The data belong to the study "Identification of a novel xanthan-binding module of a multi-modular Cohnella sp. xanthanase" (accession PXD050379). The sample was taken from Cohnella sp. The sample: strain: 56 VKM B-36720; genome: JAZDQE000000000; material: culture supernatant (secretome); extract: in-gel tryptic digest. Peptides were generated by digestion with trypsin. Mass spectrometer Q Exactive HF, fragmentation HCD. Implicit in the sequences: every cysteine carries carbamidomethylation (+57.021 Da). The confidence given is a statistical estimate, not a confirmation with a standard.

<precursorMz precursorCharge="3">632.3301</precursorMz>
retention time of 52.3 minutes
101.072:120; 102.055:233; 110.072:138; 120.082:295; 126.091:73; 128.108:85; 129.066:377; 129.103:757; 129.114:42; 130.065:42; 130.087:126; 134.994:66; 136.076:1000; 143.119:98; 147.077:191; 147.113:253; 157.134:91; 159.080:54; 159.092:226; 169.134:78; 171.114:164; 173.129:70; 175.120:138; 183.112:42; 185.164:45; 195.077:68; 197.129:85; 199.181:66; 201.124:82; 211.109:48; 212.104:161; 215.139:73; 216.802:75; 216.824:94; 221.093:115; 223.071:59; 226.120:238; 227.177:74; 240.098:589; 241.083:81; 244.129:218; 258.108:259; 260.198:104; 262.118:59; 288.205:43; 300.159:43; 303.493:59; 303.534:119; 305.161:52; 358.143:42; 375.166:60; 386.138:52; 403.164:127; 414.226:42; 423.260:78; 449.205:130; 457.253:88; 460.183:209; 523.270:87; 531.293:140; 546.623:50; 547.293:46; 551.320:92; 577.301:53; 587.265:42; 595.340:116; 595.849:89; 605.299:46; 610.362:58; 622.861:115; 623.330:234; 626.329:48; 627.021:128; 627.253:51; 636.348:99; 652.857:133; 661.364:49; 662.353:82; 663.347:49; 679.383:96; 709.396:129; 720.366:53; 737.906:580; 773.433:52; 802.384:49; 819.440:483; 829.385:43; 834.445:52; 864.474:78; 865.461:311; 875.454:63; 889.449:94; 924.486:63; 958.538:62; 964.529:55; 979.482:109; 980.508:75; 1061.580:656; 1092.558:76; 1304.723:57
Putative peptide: EQYGLDKPVWQQYLK (near certain, 99%)
Monoisotopic mass: 1893.9625 Da | Precursor error: +3.1 ppm | Share of listed intensity explained: 59% | Cleavages seen: 13 of 14 | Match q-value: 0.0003 | Observed mass: 1893.968 Da
Ion assignments: 101.072 is imm. Q, 102.055 is a1, 129.103 is y1-H2O, 130.087 is y1-NH3, 136.076 is imm. Y, 143.119 is internal GL-CO, 147.113 is y1, 159.092 is imm. W, 169.134 is internal PV-CO, 171.114 is internal GL, 197.129 is internal PV, 221.093 is internal YG, 240.098 is b2-H2O, 241.083 is b2-NH3, 244.129 is internal DK, 258.108 is b2, 260.198 is y2, 403.164 is b3-H2O, 423.260 is y3, 449.205 is internal YGLD, 460.183 is b4-H2O, 531.293 is y8^2, 551.320 is y4, 595.340 is y9^2, 626.329 is prec-H2O^3, 652.857 is y10^2, 662.353 is y5-NH3, 679.383 is y5, 709.396 is y11^2, 737.906 is y12^2, 819.440 is y13^2, 865.461 is y6, 964.529 is y7, 1061.580 is y8